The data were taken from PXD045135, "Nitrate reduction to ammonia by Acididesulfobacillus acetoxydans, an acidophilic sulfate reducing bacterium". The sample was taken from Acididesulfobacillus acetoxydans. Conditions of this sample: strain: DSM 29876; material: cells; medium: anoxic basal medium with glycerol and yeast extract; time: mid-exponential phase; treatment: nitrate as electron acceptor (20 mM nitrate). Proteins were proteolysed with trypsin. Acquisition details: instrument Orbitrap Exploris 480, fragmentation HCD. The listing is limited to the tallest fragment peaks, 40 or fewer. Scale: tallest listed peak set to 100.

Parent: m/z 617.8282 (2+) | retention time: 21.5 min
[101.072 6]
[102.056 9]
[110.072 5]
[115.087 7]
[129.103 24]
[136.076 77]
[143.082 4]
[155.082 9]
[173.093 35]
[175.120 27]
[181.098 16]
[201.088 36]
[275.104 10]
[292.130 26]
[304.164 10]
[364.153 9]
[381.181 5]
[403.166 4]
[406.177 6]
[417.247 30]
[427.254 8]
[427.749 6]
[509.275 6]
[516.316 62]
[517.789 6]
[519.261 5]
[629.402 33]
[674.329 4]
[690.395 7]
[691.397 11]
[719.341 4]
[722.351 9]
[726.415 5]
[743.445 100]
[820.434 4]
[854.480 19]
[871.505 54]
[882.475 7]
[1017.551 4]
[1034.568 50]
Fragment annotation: y1+ (175.120) | y2+ (304.164) | y3+ (417.247) | y4+ (516.316) | y5+ (629.402) | y6+ (743.445) | y7+ (871.505) | y8+ (1034.568) | y8++ (517.789) | b2+ (201.088) | b3+ (364.153) | b6+ (719.341) | y6-NH3+ (726.415) | y7-NH3+ (854.480) | y7-H2O++ (427.254) | y8-NH3+ (1017.551) | y8-NH3++ (509.275) | a2+ (173.093) | int YQ (292.130) | int YQN (406.177) | int YQNI (519.261) | Imm-Q (101.072) | Imm-E (102.056) | Imm-Y (136.076)
Peptide call: AEYQNIVLER, 0.99
Chemical formula: C54H87N15O18 | Mass error: +5.3 ppm | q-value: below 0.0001 | Organism: Acididesulfobacillus acetoxydans | Order taken from the database: A1-E2